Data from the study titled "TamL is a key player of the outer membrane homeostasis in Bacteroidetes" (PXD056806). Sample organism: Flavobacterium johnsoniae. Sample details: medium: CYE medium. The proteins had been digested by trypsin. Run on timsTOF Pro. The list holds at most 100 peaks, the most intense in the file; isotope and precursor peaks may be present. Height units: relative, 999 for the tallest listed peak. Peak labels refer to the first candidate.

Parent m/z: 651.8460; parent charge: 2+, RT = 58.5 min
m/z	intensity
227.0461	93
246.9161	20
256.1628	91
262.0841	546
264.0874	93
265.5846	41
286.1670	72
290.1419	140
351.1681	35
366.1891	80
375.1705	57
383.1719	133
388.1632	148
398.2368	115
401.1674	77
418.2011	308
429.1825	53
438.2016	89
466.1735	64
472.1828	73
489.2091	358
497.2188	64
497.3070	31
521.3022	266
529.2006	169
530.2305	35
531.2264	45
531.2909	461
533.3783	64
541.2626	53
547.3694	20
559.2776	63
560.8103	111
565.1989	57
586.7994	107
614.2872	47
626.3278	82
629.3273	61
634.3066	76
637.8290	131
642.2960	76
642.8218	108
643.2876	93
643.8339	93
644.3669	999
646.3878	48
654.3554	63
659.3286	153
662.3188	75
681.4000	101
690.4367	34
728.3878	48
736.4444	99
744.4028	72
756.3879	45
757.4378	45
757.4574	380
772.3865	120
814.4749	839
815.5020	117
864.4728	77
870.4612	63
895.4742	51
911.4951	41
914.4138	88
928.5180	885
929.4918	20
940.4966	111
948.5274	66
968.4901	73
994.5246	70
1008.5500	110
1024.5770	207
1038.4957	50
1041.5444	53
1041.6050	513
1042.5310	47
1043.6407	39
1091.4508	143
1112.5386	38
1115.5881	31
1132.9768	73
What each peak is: 290.1419 = y2+, 418.2011 = y3+, 531.2909 = y4+, 644.3669 = y5+, 757.4574 = y6+, 814.4749 = y7+, 928.5180 = y8+, 1041.6050 = y9+, 521.3022 = y9++, 262.0841 = b2+, 375.1705 = b3+, 489.2091 = b4+, 659.3286 = b6+, 772.3865 = b7+, 911.4951 = y8-NH3+, 1024.5770 = y9-NH3+, 472.1828 = b4-NH3+, 529.2006 = b5-NH3+, 642.2960 = b6-NH3+, 744.4028 = a7+, 388.1632 = internal-C[+57.0215]LN, 398.2368 = internal-LNGL
Ranking:
* TC[+57.0215]LNGLLIQDR - confident
Mods: carbamidomethylation on C2
Chemical formula: C54H95N17O18S
Calculated mass: 1301.6762 Da
From protein: Bifunctional purine biosynthesis protein PurH (purH, A0A1M5GMY3)
Position in protein: 369-379
Organism: Flavobacterium johnsoniae
Precursor neutral mass: 1301.677 Da
Order not fixed by the main ion series: T1-C2, D10-R11